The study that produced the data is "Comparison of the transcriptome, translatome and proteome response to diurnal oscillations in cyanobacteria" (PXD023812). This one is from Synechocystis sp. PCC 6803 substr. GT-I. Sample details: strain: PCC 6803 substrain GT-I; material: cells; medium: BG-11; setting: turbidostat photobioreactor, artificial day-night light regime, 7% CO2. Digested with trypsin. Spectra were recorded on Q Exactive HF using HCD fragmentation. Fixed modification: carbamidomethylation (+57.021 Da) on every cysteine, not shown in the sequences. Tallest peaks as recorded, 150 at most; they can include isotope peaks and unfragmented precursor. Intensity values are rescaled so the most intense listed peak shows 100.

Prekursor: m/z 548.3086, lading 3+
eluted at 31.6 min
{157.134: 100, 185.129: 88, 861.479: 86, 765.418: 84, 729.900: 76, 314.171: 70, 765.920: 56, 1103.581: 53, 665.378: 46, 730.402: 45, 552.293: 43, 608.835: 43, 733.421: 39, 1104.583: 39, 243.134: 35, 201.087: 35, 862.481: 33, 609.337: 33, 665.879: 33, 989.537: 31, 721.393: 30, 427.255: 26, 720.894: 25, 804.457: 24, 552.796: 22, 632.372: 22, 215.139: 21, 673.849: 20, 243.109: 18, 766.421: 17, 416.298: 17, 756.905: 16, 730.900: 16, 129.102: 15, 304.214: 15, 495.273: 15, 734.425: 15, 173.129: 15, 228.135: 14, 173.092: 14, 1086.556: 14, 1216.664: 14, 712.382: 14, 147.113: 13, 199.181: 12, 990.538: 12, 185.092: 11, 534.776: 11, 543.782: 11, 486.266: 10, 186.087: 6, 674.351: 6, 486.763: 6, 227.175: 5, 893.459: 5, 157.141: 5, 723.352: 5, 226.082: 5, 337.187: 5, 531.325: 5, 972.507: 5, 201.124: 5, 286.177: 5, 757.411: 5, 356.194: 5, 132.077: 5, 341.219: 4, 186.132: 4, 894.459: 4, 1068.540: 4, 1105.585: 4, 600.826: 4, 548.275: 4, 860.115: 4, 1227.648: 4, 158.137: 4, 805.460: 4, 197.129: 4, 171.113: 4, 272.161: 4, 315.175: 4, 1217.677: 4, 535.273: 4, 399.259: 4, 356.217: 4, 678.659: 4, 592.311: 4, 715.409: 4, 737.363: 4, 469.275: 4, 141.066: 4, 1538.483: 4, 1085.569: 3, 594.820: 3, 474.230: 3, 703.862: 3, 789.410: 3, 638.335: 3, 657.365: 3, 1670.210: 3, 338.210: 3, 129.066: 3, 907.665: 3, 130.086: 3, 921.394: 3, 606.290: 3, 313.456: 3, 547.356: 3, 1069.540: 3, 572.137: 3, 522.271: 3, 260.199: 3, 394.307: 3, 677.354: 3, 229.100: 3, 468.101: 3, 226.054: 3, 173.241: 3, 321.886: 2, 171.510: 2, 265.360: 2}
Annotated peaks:
y1 +K	147.113
y2 +I	260.199
y3 +R	416.298
y4 +D	531.325
y5 +T	632.372
y6 +T	733.421
y7 +A	804.457
y8 +G	861.479
y9 +Q	989.537
y9^2+	495.273
y10 +N	1103.581
y10^2+	552.293
y11 +I	1216.664
y11^2+	608.835
y12^2+ +L	665.378
y13^2+ +E	729.900
y14^2+ +A	765.418
b2 +IA	185.129
b3 +E	314.171
b4 +L	427.255
y1-H2O	129.102
y1-NH3	130.086
y6-H2O	715.409
y9-NH3	972.507
y9-H2O^2+	486.266
y10-H2O	1085.569
y10-NH3	1086.556
y10-NH3^2+	543.782
y13-H2O^2+	720.894
y13-NH3^2+	721.393
y14-NH3^2+	756.905
a2	157.134
a3	286.177
a4	399.259
internal GA	129.066
internal AT	173.092
internal QG	186.087
internal LI-CO	199.181
internal AE	201.087
internal EL-CO	215.139
internal LI	227.175
internal IN	228.135
internal NQ	243.109
internal EL	243.134
internal ELI-H2O	338.210
internal LIN	341.219
internal INQ	356.194
internal ELI	356.217
internal LINQ	469.275
internal TTDR	474.230
a2 13C	158.137
b2 13C	186.132
b3 13C	315.175
y10^2+ 13C	552.796
y11^2+ 13C	609.337
y12^2+ 13C	665.879
y13^2+ 13C	730.402
y13^2+ 13C2	730.900
y6 13C	734.425
y14-NH3^2+ 13C	757.411
y14^2+ 13C	765.920
y14^2+ 13C2	766.421
y7 13C	805.460
y8 13C	862.481
y9 13C	990.538
y10 13C	1104.583
y10 13C2	1105.585
y11 13C	1217.677
Proposed peptides:
1) IAELINQGATTDRIK (prob. 0.99)
Mods: none | Chemical formula: C70H123N21O24 | Bond coverage: 14 of 14 | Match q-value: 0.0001 | Protein match: General secretion pathway protein E (gspE, Q55155) | Observed mass: 1641.904 Da | Stretches of unproven order: none